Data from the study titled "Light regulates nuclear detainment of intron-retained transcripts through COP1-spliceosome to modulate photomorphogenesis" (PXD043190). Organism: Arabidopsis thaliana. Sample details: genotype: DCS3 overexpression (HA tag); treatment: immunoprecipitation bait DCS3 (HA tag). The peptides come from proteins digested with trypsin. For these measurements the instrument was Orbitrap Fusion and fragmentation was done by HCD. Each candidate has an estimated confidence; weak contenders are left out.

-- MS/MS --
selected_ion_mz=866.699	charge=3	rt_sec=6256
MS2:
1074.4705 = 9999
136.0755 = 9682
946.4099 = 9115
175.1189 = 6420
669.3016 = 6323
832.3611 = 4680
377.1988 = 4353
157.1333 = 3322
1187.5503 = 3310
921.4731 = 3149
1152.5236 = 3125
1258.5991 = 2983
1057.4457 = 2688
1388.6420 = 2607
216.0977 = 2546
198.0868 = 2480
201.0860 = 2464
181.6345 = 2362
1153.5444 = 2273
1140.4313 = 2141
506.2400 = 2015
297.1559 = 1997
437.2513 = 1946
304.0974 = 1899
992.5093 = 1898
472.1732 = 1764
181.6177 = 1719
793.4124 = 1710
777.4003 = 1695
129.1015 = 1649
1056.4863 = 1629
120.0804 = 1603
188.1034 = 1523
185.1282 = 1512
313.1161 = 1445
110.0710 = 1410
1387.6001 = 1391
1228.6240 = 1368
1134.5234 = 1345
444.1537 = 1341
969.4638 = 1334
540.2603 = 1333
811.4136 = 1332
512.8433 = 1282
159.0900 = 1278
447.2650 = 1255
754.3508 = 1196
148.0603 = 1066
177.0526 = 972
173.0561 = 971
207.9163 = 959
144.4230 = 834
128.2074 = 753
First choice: DGMSAQSEGNYAEALQNYYEAMR, 0.99
Modified residues: none
Molecular formula: C108H160N30O41S2
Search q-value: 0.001
Source protein: Photosystem I assembly protein Ycf3 (ycf3, P61843)
Species: Arabidopsis thaliana
Order taken from the database: D1-G2, S4-Y11, A12-E13, A21-M22
Peak identities: 136.0755 -> Y immonium, 157.1333 -> int AL-CO, 173.0561 -> b2+, 175.1189 -> y1+, 185.1282 -> int AL, 188.1034 -> int QS-CO, 198.0868 -> int QS-H2O, 201.0860 -> int AE, 216.0977 -> int QS, 304.0974 -> b3+, 377.1988 -> y3+, 444.1537 -> b5-H2O+, 506.2400 -> y4+, 669.3016 -> y5+, 832.3611 -> y6+, 946.4099 -> y7+, 1057.4457 -> y8-NH3+, 1074.4705 -> y8+, 1140.4313 -> b11+, 1187.5503 -> y9+, 1258.5991 -> y10+